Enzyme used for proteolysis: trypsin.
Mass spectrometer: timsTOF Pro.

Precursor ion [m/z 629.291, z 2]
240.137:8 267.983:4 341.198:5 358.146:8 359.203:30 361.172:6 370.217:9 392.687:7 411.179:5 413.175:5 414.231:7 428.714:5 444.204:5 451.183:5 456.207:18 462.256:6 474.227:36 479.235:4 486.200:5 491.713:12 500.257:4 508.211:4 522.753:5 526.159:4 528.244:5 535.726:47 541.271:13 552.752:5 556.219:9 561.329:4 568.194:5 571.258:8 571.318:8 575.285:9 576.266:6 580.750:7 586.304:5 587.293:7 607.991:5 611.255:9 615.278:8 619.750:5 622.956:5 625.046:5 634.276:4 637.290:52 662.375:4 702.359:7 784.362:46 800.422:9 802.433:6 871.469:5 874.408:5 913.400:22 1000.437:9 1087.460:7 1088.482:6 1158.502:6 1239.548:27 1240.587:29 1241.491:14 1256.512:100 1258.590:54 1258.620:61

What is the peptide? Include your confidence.
VASSEFYDPSR (prob. 0.99)

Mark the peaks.
359.20 y3 | 637.29 y5 | 392.69 y6++ | 913.40 y7 | 1000.44 y8 | 1087.46 y9 | 1158.50 y10 | 474.23 b5 | 784.36 b7 | 341.20 y3-H2O | 491.71 y8-H2O++ | 535.73 y9-NH3++ | 240.14 b3-H2O | 456.21 b5-H2O | 451.18 int SSEF